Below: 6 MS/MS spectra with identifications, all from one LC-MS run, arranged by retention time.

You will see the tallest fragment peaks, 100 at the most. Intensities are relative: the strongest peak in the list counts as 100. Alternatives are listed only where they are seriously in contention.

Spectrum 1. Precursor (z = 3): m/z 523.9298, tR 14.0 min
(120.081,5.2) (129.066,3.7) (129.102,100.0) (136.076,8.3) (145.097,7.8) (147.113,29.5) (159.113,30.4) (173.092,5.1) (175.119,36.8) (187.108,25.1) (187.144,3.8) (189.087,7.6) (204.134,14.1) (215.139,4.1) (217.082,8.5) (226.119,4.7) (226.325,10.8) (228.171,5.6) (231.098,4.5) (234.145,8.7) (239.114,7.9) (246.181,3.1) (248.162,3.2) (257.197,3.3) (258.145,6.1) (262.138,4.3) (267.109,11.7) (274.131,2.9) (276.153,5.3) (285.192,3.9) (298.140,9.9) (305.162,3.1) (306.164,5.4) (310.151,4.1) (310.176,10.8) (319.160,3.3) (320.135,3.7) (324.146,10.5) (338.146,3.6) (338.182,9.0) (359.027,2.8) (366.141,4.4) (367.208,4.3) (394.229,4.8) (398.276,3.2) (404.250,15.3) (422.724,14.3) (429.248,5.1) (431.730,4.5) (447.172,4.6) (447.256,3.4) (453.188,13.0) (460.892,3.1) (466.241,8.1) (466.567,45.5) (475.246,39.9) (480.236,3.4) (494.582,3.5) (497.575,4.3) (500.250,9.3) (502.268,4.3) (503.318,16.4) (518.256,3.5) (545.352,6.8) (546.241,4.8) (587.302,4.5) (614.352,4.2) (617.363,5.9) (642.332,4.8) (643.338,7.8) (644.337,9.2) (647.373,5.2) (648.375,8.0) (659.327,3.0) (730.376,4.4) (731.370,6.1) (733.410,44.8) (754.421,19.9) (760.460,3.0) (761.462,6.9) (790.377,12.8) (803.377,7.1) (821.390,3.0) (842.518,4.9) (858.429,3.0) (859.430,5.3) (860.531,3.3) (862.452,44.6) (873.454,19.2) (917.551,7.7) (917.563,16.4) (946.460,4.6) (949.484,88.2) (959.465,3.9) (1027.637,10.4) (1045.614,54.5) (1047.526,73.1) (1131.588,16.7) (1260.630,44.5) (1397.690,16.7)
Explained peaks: 145.097 (a2); 173.092 (b2); 175.119 (y1); 310.151 (b3); 466.567 (y11^3); 500.250 (y12^3); 502.268 (y8^2); 518.256 (precursor-NH3^3); 545.352 (y4); 1131.588 (y9); 1260.630 (y10); 1397.690 (y11)
ID: ATHEQQQSDRLTR
Probability correct: 90%
Mass error: +1.3 ppm
Source protein: MICOS complex subunit Mic25 (Chchd6, D4A7N1)
Organism: Rattus norvegicus
Precursor neutral mass: 1568.768 Da
Probable co-eluting peptide: VSETEVKEK, charge 2, m/z 524.78; its peaks: 147.113 (y1); 187.108 (b2); 276.153 (y2); 404.250 (y3); 503.318 (y4); 546.241 (b5); 733.410 (y6); 862.452 (y7); 949.484 (y8)

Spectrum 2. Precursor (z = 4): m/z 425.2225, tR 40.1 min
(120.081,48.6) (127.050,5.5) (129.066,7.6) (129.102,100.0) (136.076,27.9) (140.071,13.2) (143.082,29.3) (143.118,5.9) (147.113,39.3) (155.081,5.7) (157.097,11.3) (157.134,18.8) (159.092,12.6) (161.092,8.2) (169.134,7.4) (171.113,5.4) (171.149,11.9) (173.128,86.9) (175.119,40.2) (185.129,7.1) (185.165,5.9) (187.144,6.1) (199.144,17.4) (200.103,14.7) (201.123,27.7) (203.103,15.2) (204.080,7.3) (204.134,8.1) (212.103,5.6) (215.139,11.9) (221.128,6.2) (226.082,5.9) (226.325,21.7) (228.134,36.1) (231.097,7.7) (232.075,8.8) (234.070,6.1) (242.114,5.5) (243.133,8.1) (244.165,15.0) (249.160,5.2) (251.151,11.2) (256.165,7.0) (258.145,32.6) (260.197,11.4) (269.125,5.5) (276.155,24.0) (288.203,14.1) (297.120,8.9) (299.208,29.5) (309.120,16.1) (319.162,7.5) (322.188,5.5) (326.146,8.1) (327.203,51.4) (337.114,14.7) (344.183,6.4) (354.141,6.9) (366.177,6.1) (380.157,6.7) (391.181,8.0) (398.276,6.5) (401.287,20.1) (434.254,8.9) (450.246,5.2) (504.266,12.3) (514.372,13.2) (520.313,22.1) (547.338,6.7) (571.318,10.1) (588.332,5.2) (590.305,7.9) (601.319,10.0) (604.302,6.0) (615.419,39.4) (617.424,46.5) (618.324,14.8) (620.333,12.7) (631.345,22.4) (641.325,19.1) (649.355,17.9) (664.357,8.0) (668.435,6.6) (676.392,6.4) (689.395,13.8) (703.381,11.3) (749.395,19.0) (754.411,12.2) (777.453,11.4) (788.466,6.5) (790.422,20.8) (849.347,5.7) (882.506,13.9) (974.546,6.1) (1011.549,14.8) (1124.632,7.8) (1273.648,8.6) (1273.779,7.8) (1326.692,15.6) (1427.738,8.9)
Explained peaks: 129.102 (y1-H2O); 143.082 (b2); 147.113 (y1); 258.145 (y2-H2O); 276.155 (y2); 391.181 (y3); 504.266 (y4); 620.333 (y10^2); 641.325 (y5); 754.411 (y6); 882.506 (y7); 1011.549 (y8); 1124.632 (y9); 1326.692 (y11); 1427.738 (y12)
ID: AAQTSDLEKIHLDEK
Probability correct: 99%
Mass error: -1.3 ppm
Source protein: Transaldolase (Taldo1, Q9EQS0)
Organism: Rattus norvegicus
Precursor neutral mass: 1696.861 Da

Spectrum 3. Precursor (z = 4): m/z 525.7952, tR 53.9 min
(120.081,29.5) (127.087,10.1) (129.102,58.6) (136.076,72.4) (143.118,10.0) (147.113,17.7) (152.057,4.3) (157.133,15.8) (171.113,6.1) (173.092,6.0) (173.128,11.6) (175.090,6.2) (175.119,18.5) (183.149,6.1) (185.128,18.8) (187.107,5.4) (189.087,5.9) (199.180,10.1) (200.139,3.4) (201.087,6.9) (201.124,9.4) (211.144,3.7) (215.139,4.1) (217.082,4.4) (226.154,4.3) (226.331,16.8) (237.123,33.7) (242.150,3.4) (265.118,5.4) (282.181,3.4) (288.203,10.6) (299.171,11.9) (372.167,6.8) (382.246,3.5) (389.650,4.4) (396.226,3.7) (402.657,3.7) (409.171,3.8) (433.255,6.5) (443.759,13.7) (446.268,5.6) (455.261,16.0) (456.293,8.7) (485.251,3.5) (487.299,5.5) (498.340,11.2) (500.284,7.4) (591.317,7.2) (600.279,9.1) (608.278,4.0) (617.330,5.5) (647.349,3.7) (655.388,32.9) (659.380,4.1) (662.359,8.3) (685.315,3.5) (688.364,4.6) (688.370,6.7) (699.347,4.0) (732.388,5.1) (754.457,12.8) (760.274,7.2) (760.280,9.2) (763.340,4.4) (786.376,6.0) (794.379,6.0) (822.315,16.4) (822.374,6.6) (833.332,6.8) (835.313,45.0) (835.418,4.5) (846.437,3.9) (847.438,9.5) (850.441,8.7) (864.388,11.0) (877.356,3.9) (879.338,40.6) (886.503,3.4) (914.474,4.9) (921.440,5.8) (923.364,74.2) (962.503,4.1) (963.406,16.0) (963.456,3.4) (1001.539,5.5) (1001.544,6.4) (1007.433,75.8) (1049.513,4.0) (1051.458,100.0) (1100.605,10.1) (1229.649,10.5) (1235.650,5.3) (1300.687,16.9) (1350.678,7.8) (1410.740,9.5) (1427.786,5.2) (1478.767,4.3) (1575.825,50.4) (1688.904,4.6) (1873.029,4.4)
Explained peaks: 175.119 (y1); 200.139 (a3); 288.203 (y2); 299.171 (b4); 456.293 (y4); 655.388 (y7); 754.457 (y8); 1235.650 (y12); 1350.678 (y13); 1478.767 (y14); 1575.825 (y15); 1688.904 (y16); 1873.029 (y18)
ID: GGLALLPKDEQSHVGAAPALR
Probability correct: 99%
Mass error: +1.4 ppm
Precursor neutral mass: 2099.152 Da

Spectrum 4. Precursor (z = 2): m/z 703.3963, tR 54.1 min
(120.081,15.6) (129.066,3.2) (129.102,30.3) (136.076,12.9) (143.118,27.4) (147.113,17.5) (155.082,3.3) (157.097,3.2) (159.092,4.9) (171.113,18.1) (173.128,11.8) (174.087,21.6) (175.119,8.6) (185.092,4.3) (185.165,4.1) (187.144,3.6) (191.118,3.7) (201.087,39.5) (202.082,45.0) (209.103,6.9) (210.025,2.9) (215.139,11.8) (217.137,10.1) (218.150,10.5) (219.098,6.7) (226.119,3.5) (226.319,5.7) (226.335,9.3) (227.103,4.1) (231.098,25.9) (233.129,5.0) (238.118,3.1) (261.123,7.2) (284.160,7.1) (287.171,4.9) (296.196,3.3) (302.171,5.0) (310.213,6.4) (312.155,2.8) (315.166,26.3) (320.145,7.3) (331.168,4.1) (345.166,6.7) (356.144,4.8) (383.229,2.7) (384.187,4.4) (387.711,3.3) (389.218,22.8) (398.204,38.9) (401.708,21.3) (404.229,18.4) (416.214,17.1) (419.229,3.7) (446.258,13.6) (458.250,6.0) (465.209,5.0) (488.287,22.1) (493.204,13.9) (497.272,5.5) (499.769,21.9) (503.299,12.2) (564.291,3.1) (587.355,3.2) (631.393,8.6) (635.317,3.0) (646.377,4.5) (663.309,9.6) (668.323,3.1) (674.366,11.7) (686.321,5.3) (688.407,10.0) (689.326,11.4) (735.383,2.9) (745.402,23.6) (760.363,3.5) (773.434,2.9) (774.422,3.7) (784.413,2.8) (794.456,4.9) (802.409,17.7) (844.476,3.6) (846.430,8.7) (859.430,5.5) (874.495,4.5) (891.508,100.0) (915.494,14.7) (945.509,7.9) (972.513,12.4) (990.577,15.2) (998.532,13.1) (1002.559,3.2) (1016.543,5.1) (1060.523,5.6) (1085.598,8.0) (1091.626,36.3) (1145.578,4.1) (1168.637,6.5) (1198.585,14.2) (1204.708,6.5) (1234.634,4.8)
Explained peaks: 129.102 (y1-H2O); 136.076 (immonium Y); 147.113 (y1); 159.092 (immonium W); 174.087 (a2); 187.144 (int. IT-CO); 202.082 (b2); 215.139 (int. IT); 218.150 (y2); 233.129 (int. PY-CO); 261.123 (int. PY); 284.160 (int. SIT-H2O); 287.171 (a3); 302.171 (int. SIT); 315.166 (b3); 389.218 (y6-NH3^2); 398.204 (b4-H2O); 404.229 (y3); 416.214 (b4); 446.258 (y7^2); 488.287 (int. VPYK); 497.272 (b5-H2O); 503.299 (y4); 631.393 (y5); 646.377 (y11^2); 674.366 (int. PYKVW); 745.402 (int. PYKVWA); 794.456 (y6); 891.508 (y7); 990.577 (y8); 1002.559 (b9); 1091.626 (y9); 1204.708 (y10)
ID: NSITVPYKVWAK
Probability correct: 99%
Mass error: +1.1 ppm
Precursor neutral mass: 1404.778 Da

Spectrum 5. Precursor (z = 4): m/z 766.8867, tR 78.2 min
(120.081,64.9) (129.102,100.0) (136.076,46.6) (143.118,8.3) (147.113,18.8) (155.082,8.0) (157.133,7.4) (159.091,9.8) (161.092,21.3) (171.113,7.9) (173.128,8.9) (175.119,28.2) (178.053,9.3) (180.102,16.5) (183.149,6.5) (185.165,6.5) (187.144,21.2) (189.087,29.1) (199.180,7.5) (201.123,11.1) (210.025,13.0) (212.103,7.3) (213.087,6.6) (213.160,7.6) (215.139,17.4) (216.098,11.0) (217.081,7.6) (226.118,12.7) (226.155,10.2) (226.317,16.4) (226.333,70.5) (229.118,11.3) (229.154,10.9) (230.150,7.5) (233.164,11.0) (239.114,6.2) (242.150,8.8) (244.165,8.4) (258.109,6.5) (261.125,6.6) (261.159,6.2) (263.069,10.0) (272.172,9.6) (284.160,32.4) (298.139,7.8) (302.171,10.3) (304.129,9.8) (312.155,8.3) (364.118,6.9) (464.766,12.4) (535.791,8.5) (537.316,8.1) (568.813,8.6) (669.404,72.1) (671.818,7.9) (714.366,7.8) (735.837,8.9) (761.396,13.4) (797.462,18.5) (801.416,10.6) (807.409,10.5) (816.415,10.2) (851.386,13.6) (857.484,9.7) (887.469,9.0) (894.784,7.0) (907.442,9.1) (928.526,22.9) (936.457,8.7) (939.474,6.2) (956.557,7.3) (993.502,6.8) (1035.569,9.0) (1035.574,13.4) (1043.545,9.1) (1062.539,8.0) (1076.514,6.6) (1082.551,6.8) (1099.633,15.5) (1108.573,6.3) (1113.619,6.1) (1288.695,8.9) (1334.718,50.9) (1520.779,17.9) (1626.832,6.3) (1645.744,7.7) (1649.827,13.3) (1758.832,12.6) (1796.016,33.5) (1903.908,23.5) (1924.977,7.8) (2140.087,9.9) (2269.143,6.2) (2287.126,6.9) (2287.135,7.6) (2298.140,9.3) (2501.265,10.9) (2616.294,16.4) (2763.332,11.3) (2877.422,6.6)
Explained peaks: 120.081 (immonium F); 161.092 (a2); 175.119 (y1); 189.087 (b2); 284.160 (b3-H2O); 302.171 (b3); 364.118 (int. M(ox)DT); 568.813 (y10^2); 669.404 (y6); 714.366 (b7-CH4SO); 797.462 (y7); 816.415 (y15-H2O^2); 1035.569 (y9); 1334.718 (y12); 1520.779 (y14); 1649.827 (y15); 1924.977 (y17); 2140.087 (y19); 2269.143 (y20-H2O); 2287.135 (y20); 2501.265 (y22); 2616.294 (y23); 2763.332 (y24)
ID: STLM(ox)DTLFNTKFEGEPTTHTQPGVQLR
Probability correct: 90%
Mass error: +6.7 ppm
Precursor neutral mass: 3063.518 Da

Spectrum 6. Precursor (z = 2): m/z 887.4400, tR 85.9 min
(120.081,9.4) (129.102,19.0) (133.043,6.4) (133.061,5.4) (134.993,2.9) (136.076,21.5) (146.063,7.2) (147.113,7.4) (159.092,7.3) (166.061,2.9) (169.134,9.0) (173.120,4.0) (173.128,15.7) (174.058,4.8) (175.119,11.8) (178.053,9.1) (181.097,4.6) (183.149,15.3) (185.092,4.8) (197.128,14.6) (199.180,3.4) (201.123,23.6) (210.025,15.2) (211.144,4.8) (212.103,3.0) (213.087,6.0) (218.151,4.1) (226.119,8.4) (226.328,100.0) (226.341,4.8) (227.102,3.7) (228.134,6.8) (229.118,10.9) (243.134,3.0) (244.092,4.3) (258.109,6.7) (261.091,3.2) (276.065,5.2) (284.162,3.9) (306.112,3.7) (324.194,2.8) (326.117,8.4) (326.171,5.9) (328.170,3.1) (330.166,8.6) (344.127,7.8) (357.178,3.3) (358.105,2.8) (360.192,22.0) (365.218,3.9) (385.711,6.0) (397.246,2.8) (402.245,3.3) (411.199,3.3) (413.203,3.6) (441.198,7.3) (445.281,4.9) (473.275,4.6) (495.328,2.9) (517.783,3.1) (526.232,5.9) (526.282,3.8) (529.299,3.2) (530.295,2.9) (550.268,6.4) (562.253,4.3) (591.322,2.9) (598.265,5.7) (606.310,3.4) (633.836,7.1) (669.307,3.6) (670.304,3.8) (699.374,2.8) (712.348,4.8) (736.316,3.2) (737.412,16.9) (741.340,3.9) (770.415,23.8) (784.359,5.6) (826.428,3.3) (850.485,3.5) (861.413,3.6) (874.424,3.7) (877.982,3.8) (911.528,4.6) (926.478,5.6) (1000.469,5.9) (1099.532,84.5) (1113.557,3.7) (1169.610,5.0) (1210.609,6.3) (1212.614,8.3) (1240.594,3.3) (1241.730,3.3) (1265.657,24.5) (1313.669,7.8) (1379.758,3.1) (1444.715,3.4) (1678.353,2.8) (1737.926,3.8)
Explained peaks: 120.081 (immonium F); 136.076 (immonium Y); 173.128 (a2); 175.119 (y1); 201.123 (b2); 330.166 (b3); 550.268 (y8^2); 562.253 (b5); 874.424 (y6); 1099.532 (y8); 1212.614 (y9); 1313.669 (y10); 1444.715 (y11)
ID: SIEMTIPQFQNFYR
Probability correct: 90%
Mass error: +5.6 ppm
Precursor neutral mass: 1772.865 Da
Probable co-eluting peptide: EVLNYTTVPVYLPEITIGAHQGSR, charge 3, m/z 886.47; its peaks: 229.118 (b2); 712.348 (y7); 926.478 (y9); 1265.657 (y12); 1737.926 (y16)

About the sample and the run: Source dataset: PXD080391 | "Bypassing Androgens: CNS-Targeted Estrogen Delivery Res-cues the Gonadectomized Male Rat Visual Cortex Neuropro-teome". The sample comes from Rattus norvegicus. Experimental condition: strain: Brown Norway; material: visual cortex. Proteins were cut into peptides with trypsin. Measurements were performed with Orbitrap Exploris 480 as the instrument.